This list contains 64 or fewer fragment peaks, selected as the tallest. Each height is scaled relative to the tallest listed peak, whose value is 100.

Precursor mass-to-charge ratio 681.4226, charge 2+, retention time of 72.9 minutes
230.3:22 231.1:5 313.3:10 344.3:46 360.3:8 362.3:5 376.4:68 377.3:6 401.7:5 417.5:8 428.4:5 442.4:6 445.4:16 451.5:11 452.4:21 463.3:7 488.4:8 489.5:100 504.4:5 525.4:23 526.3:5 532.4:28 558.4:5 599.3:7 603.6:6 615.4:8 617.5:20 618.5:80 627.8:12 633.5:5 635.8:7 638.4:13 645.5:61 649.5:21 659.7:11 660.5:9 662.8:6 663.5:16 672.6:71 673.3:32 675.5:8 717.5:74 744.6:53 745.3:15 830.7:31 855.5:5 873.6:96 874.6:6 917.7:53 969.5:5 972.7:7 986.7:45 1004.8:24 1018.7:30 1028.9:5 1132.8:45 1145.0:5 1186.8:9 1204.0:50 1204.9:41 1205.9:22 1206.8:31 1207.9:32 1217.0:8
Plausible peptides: {"[TMT6plex]-NTSLVELK[TMT6plex]": "99%"}
Modifications: a TMT 6/10/11-plex tag on the N-terminus and a TMT 6/10/11-plex tag on K8
Elemental formula: C55[13C]8H110N12[15N]2O18
Mass error: -1.8 ppm
Matched intensity: 60%
Bonds covered: 7 of 7
Protein match: Tropomodulin-1 (Tmod1, P49813)
Peptide ends: one end was not made by the enzyme
Stretches of unproven order: none
Fragment annotation: 344.3 b1; 376.4 y1; 377.3 y1 isotope; 417.5 a2; 428.4 b2-NH3; 445.4 b2; 489.5 y2; 504.4 a3; 532.4 b3; 617.5 a4; 618.5 y3; 645.5 b4; 672.6 precursor-H2O++; 717.5 y4; 744.6 b5; 830.7 y5; 855.5 b6-H2O; 873.6 b6; 874.6 b6 isotope; 917.7 y6; 986.7 b7; 1018.7 y7

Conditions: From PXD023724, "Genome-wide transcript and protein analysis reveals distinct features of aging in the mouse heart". Source organism: Mus musculus. Conditions of this sample: strain: Diversity Outbred; material: heart; mixed in run: 10 mice of ages 6, 12 and 18 months, both sexes. The peptides come from proteins digested with trypsin. How were the spectra acquired? On Orbitrap Fusion, using CID. Fragments were measured at unit resolution, so match them within 0.5 m/z.